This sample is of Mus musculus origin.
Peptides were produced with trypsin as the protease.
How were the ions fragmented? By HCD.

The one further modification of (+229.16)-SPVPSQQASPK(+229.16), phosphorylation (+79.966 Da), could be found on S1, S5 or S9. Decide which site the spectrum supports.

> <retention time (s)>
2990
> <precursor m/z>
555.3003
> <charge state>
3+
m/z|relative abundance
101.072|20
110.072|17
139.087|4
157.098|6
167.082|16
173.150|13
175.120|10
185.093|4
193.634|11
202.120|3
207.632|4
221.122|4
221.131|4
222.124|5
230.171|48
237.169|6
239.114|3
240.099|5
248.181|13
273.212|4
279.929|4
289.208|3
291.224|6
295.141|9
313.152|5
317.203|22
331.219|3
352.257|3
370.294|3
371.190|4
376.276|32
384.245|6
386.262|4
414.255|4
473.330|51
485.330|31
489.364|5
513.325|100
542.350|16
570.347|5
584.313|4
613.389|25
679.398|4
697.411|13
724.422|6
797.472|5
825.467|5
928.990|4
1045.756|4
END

It sits on S9: (+229.16)-SPVPSQQAS(+79.97)PK(+229.16). Putting the modification on S9 matches b5 at 697.411 and b6 at 825.467; putting it on S5 does not. Take b1 at 317.203, b3 at 513.325 and b5 at 697.411: this evidence fits S9 and not S1.

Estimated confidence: near certain, 99%
Annotation: 101.072: Q immonium; 157.098: PS-CO internal; 167.082: PS-H2O internal; 185.093: PS internal; 230.171: tag ion; 237.169: y2²⁺; 289.208: a1; 295.141: PSQ-H2O internal; 313.152: PSQ internal; 317.203: b1; 376.276: y1; 386.262: a2; 414.255: b2; 473.330: y2; 485.330: a3; 513.325: b3; 542.350: y3-H3PO4; 613.389: y4-H3PO4; 679.398: b5-H2O; 697.411: b5; 797.472: a6; 825.467: b6